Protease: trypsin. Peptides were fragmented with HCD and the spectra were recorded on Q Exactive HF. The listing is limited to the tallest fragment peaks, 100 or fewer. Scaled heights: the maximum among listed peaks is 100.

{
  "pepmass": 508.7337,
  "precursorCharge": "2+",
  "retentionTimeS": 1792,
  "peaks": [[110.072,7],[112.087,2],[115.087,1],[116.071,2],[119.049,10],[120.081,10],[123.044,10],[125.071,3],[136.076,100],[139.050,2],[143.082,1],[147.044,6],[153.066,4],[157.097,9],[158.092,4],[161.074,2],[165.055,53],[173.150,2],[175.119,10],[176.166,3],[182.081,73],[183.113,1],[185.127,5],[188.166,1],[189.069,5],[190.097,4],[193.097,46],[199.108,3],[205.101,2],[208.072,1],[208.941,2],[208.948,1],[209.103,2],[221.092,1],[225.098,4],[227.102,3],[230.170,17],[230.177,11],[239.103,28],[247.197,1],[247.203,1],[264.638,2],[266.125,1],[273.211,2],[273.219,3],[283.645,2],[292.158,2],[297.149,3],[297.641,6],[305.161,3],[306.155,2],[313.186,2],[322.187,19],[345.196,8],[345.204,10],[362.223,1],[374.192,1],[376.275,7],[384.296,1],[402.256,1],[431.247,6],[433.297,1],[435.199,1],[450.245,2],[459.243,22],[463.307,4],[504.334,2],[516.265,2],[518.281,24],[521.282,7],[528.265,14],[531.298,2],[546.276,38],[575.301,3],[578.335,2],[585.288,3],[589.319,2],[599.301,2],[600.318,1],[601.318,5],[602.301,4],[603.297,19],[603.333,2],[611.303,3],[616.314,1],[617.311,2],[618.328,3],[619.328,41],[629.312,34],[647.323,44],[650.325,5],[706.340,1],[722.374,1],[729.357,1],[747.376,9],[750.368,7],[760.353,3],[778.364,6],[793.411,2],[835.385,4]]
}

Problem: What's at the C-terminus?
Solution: Y, that is, tyrosine.

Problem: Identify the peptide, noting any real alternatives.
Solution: (+229.16)-DNSTMGY
Estimated confidence: confident

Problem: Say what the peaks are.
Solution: 182.081 y1 | 239.103 y2 | 345.196 b1 | 459.243 b2 | 546.276 b3 | 647.323 b4 | 778.364 b5 | 835.385 b6 | 221.092 y2-18 | 528.265 b3-18 | 629.312 b4-18 | 760.353 b5-18 | 431.247 a2 | 518.281 a3 | 619.328 a4 | 750.368 a5 | 161.074 internal MG-28 | 189.069 internal MG | 136.076 imm(Y) | 230.170 intact tag

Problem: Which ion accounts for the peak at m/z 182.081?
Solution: That peak, m/z 182.081, is y1: the last residue (Y), charge 1+.

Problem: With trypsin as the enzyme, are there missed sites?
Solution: The peptide contains none.

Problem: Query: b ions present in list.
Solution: b1, b2, b3, b4, b5 and b6.